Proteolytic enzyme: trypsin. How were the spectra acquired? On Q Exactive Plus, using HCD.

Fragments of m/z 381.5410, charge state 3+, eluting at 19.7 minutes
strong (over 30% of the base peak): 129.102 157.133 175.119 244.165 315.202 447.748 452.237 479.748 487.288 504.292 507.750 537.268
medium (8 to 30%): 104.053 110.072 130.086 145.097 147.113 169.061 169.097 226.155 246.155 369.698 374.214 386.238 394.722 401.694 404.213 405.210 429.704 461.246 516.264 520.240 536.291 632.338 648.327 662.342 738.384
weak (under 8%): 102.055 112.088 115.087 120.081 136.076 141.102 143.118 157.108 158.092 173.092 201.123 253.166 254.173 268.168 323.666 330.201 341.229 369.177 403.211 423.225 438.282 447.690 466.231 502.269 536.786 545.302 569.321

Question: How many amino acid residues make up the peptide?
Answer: Length: 10 residues.

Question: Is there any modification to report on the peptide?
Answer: Yes, the peptide has oxidation on M6.

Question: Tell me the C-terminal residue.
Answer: Arginine, R.

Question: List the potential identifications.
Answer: ALRPPM[+15.9949]SQAR
Estimated confidence: 0.99

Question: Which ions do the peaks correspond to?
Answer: 104.053 imm. M; 112.088 imm. R-NH3; 157.108 y1-H2O+; 157.133 a2+; 158.092 y1-NH3+; 175.119 y1+; 246.155 y2+; 268.168 b5++; 341.229 b3+; 369.698 y7-CH4SO++; 374.214 y3+; 401.694 y7++; 438.282 b4+; 447.748 y8-CH4SO++; 461.246 y4+; 479.748 y8++; 504.292 y9-CH4SO++; 536.291 y9++; 738.384 y7-CH4SO+